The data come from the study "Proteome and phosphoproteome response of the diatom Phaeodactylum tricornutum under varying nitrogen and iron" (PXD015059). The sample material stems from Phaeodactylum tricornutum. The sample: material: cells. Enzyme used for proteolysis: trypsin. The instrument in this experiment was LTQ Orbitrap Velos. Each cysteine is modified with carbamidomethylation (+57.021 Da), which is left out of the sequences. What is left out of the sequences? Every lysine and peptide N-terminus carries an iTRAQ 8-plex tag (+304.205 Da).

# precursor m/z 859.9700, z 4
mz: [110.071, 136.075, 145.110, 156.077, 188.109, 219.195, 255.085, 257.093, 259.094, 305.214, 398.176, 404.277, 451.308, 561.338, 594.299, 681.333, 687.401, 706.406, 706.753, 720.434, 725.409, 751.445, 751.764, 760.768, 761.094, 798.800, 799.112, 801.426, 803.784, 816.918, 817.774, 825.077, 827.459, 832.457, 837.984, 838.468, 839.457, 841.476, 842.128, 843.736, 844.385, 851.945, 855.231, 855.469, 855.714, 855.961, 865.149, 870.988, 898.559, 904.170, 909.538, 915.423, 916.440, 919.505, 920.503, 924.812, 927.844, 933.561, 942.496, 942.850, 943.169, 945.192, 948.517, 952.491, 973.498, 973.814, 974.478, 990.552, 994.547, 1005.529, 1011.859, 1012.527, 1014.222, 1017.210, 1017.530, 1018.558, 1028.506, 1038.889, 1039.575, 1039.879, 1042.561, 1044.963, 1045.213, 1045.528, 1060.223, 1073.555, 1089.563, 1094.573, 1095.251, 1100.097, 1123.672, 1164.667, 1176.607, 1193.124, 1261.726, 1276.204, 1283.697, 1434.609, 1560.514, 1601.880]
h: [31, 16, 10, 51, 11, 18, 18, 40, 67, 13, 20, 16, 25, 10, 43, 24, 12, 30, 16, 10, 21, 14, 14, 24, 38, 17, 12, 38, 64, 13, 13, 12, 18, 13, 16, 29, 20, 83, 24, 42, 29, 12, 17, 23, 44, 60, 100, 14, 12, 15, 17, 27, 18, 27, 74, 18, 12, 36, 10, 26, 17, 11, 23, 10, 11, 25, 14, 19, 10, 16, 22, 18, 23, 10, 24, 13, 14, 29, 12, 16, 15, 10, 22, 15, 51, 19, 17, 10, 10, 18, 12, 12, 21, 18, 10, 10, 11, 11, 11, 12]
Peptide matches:
1) VVLEKFDIELAHGGYELAYSPVNQH	0.99
Modifications: only the fixed ones | Formula: C144[13C]14H242N38[15N]2O45 | Calculated mass: 3435.8288 Da | Precursor mass error: +6.4 ppm | Intensity explained: 38% | Backbone bonds with an ion: 13 of 24 | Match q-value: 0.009 | Source protein: Iron starvation induced protein (ISIP1, B7GA90) | Protein positions: 212-236 | Observed mass: 3435.851 Da
Fragment matches: 156.077 (y1), 398.176 (y3), 594.299 (y5), 681.333 (y6), 844.385 (y7), 915.423 (y8), 1028.506 (y9), 1011.859 (y24³⁺), 404.277 (b1), 720.434 (b7²⁺), 933.561 (b11²⁺), 687.401 (b13³⁺), 706.406 (b14³⁺), 760.768 (b15³⁺), 803.784 (b16³⁺), 1261.726 (b17²⁺), 841.476 (b17³⁺), 865.149 (b18³⁺), 919.505 (b19³⁺), 948.517 (b20³⁺), 1094.573 (b24³⁺), 855.469 (parent-H2O⁴⁺), 855.714 (parent-NH3⁴⁺), 110.071 (imm. H), 136.075 (imm. Y), 305.214 (whole tag), 855.961 (parent-NH3⁴⁺ 13C)